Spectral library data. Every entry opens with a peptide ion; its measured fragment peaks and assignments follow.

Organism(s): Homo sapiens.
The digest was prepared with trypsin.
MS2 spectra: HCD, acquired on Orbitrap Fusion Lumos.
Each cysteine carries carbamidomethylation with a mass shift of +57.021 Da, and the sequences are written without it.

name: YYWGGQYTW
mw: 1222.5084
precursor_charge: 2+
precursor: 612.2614
mz: [947.493,879.376,755.313,738.288,710.292,709.354,693.297,676.275,675.287,645.355,592.251,570.234,564.255,547.230,517.261,513.213,451.198,429.187,412.161,406.172,381.180,350.150,334.139,327.134,318.156,306.145,299.171,299.139,288.134,265.118,263.139,249.160,243.134,243.109,242.150,237.123,228.134,227.175,219.113,215.139,215.102,205.097,201.123,200.139,199.180,197.129,191.118,188.071,187.144,187.108,186.087,183.149,183.113,177.102,175.119,170.060,166.086,159.092,147.113,146.060,136.076,130.065,129.102,120.081]
intensity: [4,5,11,4,7,9,7,4,4,6,8,7,4,7,12,4,6,11,4,5,5,6,5,14,5,29,18,41,4,10,5,5,5,7,5,9,22,6,6,14,5,57,7,10,7,4,4,100,12,9,5,4,4,4,4,6,6,45,6,5,61,14,12,23]
ann: [null,"y7-H2O","b6","b6-NH3",null,null,"y6-H2O",null,null,null,null,"b4",null,null,null,"b3","y3-H2O","internal WGGQ",null,"internal GGQY",null,null,null,"b2",null,"y2",null,"a2","y2-H2O",null,null,null,null,"internal GGQ",null,null,null,null,null,null,null,"y1",null,null,null,null,null,null,null,null,null,null,null,null,null,null,null,"imm. W",null,null,"imm. Y",null,null,null]
Posterior probability: 99%

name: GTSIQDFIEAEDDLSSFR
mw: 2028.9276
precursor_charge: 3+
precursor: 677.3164
mz: [1281.596,1168.513,1150.503,1127.624,1126.621,1039.469,1021.461,998.565,991.474,973.463,968.433,950.422,862.431,844.421,839.390,826.408,821.379,749.347,731.336,724.363,715.412,713.326,609.336,602.327,584.268,573.266,504.247,500.287,499.786,496.252,452.214,442.278,432.221,431.141,409.220,391.161,342.093,341.182,327.239,322.187,284.197,263.102,261.159,261.123,244.093,243.134,242.150,235.108,233.165,228.098,227.175,227.066,215.139,210.087,201.123,201.087,199.180,183.149,183.076,175.119,173.128,173.092,171.076,159.076]
intensity: [7,36,13,13,10,50,6,32,7,7,45,12,8,10,84,5,6,13,13,45,8,7,56,11,8,5,6,10,9,100,8,6,8,6,29,10,6,10,5,11,15,9,5,7,7,12,7,5,6,15,9,5,10,6,10,13,13,6,6,15,9,10,5,6]
ann: ["y11","y10","y10-H2O",null,null,"y9","y9-H2O",null,"b9","b9-H2O","y8","y8-H2O","b8","b8-H2O","y7",null,"y7-H2O","b7","b7-H2O","y6",null,null,"y5",null,"b6-H2O",null,"internal IQDF",null,null,"y4",null,null,null,"internal AEDD","y3","internal QDF",null,"b4-H2O",null,"y2",null,"internal DF","internal FI",null,"internal QD","internal IE","internal IQ","internal SF","internal FI-CO","b3-H2O",null,null,"internal IE-CO",null,"internal SI","internal EA",null,null,"internal EA-H2O","y1","internal SI-CO","internal EA-CO",null,"b2"]
Posterior probability: 99%

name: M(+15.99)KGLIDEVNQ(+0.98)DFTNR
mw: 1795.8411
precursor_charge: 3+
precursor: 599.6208
mz: [1101.499,1016.511,994.466,977.432,941.468,906.357,902.462,895.388,884.457,878.362,877.379,871.458,838.466,827.431,810.379,803.395,791.331,785.384,781.346,775.399,766.309,764.325,763.335,758.373,739.396,722.883,690.314,674.354,652.304,645.292,637.330,591.272,573.781,559.327,537.277,493.273,482.280,451.736,446.243,443.253,430.189,428.733,402.201,390.209,388.204,331.176,321.131,289.162,276.137,261.160,260.197,260.106,245.077,244.093,233.165,226.082,216.098,203.093,201.123,178.224,173.129,171.113,147.113,146.060]
intensity: [8,6,7,8,11,14,21,100,6,27,8,8,7,6,6,89,6,7,48,6,11,9,10,12,6,8,9,20,61,8,5,7,7,19,46,19,6,6,10,6,6,7,15,24,5,13,7,8,8,7,11,8,10,12,13,7,7,73,6,5,9,5,11,28]
ann: [null,"b9","y8","y8-NH3",null,null,"b8","y7","b8-H2O","y7-NH3","y7-H2O",null,"b8-CH4SO",null,null,"b7",null,"b7-H2O","y6","a7",null,"y6-NH3","y6-H2O",null,"b7-CH4SO",null,null,"b6","y5",null,null,null,null,"b5","y4",null,null,"b8++","b4",null,null,null,"b7++","y3",null,null,null,"y2","b2",null,null,null,"internal DE","internal NQ(+0.98)",null,null,"internal TN",null,null,null,null,"internal GL",null,null]
Posterior probability: 99%

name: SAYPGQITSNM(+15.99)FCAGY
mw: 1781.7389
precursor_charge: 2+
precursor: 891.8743
mz: [1461.610,1397.611,1313.582,1223.516,1166.511,1152.475,1066.394,1061.468,1014.451,1009.468,992.445,975.432,885.323,845.381,818.401,764.278,717.356,708.314,707.310,700.332,699.345,698.347,689.360,617.236,604.276,603.287,602.282,597.233,586.262,559.288,554.294,504.727,497.272,479.261,470.170,450.166,446.204,440.250,423.196,422.239,419.225,396.224,368.229,353.218,322.140,310.139,308.106,289.096,283.140,277.118,258.145,242.150,240.134,239.102,232.075,204.080,193.097,182.081,173.128,172.107,171.112,159.076,150.595,150.587]
intensity: [57,24,12,15,30,16,25,11,10,12,22,10,11,27,15,12,59,16,11,12,14,10,20,16,46,45,28,17,11,11,14,11,25,21,32,14,13,13,14,16,21,55,24,15,49,21,16,16,100,17,14,10,18,43,27,17,18,56,15,12,16,16,21,26]
ann: ["y13","y13-CH4SO","b12",null,"b11",null,"y9",null,null,null,null,null,null,null,"b8","y6","b7",null,null,"b7-NH3","b7-H2O",null,"a7","y5","b6",null,null,null,"b6-H2O",null,null,null,"internal PGQIT",null,"y4","internal TSNM(+15.99)","internal YPGQ",null,null,null,null,"internal PGQI",null,null,"b3","y3",null,"internal CAG","internal PGQ",null,null,null,null,"y2",null,null,null,"y1",null,null,null,"b2",null,null]
Posterior probability: 99%

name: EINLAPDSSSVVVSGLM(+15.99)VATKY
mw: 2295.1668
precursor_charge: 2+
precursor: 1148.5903
mz: [1826.919,1762.921,1755.882,1737.867,1691.884,1544.801,1543.799,1457.760,1369.735,1274.625,1183.638,1143.170,1142.835,1119.640,1084.570,1020.569,985.502,921.504,898.470,887.424,878.448,771.389,728.365,674.350,672.320,589.298,573.253,561.304,561.267,555.242,544.241,543.255,541.298,513.303,496.277,482.261,476.215,470.261,452.250,442.265,440.250,428.214,424.256,383.192,369.212,357.177,350.171,341.219,339.166,314.171,310.176,300.119,299.171,299.135,263.139,243.134,230.150,228.134,225.123,215.139,213.087,200.139,197.128,171.076]
intensity: [18,11,100,11,59,10,8,6,9,6,25,9,6,9,28,7,35,13,12,9,6,10,8,7,13,10,9,6,68,13,6,8,19,8,9,12,7,36,16,15,8,32,14,12,8,77,12,6,67,7,7,8,17,19,10,12,6,29,12,11,8,12,13,10]
ann: ["y18","y18-CH4SO","y17","y17-H2O","y17-CH4SO","y15 M+1","y15",null,"y13",null,"y11",null,null,"y11-CH4SO","y10","y10-CH4SO","y9","y9-CH4SO","y8",null,"y17++",null,"y6",null,null,null,"internal PDSSSV",null,null,null,null,null,"b5","a5",null,"y4",null,"b4","b4-H2O","a4",null,null,null,null,null,"b3",null,"internal INL","b3-H2O",null,"y2","internal PDS","internal NLA",null,null,"b2","internal TK","internal IN","b2-H2O","a2","internal PD","internal IN-CO",null,null]
Posterior probability: 99%